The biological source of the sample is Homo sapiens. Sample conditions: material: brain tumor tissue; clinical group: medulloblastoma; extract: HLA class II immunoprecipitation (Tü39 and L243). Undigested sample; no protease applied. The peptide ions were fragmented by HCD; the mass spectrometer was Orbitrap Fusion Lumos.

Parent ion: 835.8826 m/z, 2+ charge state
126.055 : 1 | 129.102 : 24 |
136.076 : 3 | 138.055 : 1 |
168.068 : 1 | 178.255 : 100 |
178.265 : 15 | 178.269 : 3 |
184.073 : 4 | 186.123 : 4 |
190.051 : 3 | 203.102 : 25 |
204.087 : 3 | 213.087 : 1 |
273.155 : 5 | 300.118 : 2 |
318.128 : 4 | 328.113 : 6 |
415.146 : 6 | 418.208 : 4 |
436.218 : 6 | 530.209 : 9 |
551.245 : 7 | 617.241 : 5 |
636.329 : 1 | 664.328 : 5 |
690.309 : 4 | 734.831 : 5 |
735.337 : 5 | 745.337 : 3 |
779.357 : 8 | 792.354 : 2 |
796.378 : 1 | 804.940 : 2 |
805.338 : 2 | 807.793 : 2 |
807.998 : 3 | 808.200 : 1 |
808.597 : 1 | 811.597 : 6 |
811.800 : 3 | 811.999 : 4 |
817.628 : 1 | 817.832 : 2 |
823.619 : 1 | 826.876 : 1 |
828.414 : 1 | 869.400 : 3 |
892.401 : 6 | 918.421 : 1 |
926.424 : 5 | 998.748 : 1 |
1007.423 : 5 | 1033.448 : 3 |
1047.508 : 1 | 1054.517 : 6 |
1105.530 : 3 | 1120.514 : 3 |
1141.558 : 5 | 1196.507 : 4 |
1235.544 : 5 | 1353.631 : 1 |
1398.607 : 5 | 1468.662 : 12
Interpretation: SGKYDLDFKSPDDPS 99%
Mods: none | Molecular formula: C73H107N17O28 | Calculated monoisotopic mass: 1669.7471 Da | Precursor mass error: +2.1 ppm | Intensity explained: 45% | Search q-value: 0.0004 | Residues whose order the peaks leave open: G2-K3, P11-D12, P14-S15
Interpreted peaks:
mz,ion
203.102,y2+ +PS
318.128,y3+ +D
530.209,y5+ +PD
617.241,y6+ +S
745.337,y7+ +K
892.401,y8+ +F
1007.423,y9+ +D
1120.514,y10+ +L
1235.544,y11+ +D
1398.607,y12+ +Y
792.354,y14++ +GK
273.155,b3+ +SGK
436.218,b4+ +Y
551.245,b5+ +D
664.328,b6+ +L
779.357,b7+ +D
926.424,b8+ +F
1054.517,b9+ +K
1141.558,b10+ +S
1353.631,b12+ +PD
1468.662,b13+ +D
734.831,b13++
300.118,y3-H2O+
415.146,y4-H2O+
418.208,b4-H2O+
826.876,prec-H2O++
186.123,int(GK)
213.087,int(PD)
328.113,int(PDD)
136.076,imm Y
735.337,b13++ M+1